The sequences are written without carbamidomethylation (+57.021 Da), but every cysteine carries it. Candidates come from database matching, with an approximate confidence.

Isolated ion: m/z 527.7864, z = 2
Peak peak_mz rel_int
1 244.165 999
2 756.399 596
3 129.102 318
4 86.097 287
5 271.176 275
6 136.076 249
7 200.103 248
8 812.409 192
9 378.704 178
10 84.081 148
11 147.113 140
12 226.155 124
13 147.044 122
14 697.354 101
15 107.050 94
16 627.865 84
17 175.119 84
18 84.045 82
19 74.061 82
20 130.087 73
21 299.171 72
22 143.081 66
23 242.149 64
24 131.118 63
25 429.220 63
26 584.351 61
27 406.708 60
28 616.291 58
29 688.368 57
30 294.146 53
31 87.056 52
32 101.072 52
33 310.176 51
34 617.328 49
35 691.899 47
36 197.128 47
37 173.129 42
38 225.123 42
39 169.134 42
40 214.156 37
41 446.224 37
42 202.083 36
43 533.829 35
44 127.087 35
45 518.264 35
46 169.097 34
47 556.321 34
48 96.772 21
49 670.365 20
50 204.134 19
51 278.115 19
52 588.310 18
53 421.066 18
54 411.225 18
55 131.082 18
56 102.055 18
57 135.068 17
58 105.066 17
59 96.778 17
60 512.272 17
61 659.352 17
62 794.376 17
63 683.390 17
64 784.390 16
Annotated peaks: [(84.05, "imm E-H2O"), (86.10, "imm L/I"), (87.06, "imm N"), (102.06, "imm E"), (143.08, "b(2)"), (175.12, "y(1)"), (200.10, "b(3)"), (271.18, "a(4)"), (299.17, "b(4)"), (378.70, "y(7)++"), (588.31, "y(5)"), (659.35, "y(6)"), (756.40, "y(7)")]
Best candidate: AAGVPAGNIER (prob. 99%)
Modified residues: none
Chemical formula: C44H75N15O15
Monoisotopic mass: 1053.5567 Da
Intensity explained: 33%
Cleavages seen: 6 of 10
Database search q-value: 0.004
Order not fixed by the main ion series: G7-E10
Apparently also in the isolation window: KPEYVAPGGNAYGQK (3+, m/z 526.94): y(1) 147.11, b(2) 226.16, b(4) 518.26, b(5) 617.33, b(6) 688.37, y(8) 794.38

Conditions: Recorded for this sample: organism: Synechococcus; treatment: cyanophage infection. The proteins underwent trypsin digestion. Which instrument and fragmentation? Q Exactive and HCD.